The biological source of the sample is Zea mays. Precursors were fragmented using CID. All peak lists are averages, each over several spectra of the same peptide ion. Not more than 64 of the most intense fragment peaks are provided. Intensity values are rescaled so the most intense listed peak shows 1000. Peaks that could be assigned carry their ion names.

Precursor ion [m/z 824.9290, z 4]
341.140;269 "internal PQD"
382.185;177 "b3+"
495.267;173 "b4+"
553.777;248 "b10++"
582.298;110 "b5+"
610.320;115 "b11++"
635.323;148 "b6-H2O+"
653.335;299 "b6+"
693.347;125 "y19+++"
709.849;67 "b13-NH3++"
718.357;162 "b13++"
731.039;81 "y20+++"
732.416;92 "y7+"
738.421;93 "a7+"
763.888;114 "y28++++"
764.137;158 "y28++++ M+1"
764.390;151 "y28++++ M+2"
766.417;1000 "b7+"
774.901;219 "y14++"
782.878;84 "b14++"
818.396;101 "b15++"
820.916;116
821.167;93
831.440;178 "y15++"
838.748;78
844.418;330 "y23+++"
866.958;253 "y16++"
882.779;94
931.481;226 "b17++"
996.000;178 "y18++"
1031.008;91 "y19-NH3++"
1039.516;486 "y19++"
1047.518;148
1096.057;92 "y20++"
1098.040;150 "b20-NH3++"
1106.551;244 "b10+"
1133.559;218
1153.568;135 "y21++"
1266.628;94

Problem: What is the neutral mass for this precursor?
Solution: Multiplying (m/z − 1.00728) by 4 gives a neutral mass of 3295.687 Da.

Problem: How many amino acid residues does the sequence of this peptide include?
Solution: Length: 30 residues.

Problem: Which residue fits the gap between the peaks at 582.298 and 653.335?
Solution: The interval measures 71.037 and matches alanine (A), residue mass 71.037.

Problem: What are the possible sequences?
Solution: MIHISALPQDISEEAILNHVSEHGTVLNTK
Certainty: 99%